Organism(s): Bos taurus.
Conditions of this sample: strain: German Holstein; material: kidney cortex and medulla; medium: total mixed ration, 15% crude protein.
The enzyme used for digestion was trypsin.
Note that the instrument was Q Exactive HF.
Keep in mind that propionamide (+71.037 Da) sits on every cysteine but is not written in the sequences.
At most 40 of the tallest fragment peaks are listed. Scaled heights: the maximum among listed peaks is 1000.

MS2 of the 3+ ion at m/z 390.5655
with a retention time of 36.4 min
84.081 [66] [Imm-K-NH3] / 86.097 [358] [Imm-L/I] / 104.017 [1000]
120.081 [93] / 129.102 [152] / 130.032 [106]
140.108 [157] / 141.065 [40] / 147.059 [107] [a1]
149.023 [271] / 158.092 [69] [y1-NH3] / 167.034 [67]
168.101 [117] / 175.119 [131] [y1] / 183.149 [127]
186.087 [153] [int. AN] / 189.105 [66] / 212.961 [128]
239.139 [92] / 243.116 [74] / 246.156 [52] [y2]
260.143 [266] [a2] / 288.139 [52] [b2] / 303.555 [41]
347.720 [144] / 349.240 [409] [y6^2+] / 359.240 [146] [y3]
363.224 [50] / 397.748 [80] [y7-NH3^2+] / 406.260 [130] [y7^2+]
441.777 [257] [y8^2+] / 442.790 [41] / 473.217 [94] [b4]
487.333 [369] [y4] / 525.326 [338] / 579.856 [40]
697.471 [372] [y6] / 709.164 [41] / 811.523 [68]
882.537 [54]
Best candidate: CIANPIKLAR
Match probability: 99%
Modified residues: only the fixed ones; Molecular formula: C51H92N16O13S; Precursor error: -0.3 ppm; Matched intensity: 48%; Bonds covered: 7 of 9; Protein: Isoaspartyl peptidase/L-asparaginase (ASRGL1, Q32LE5); Protein positions: 97-106; Protein's organism: Bos taurus; Measured neutral mass: 1168.675 Da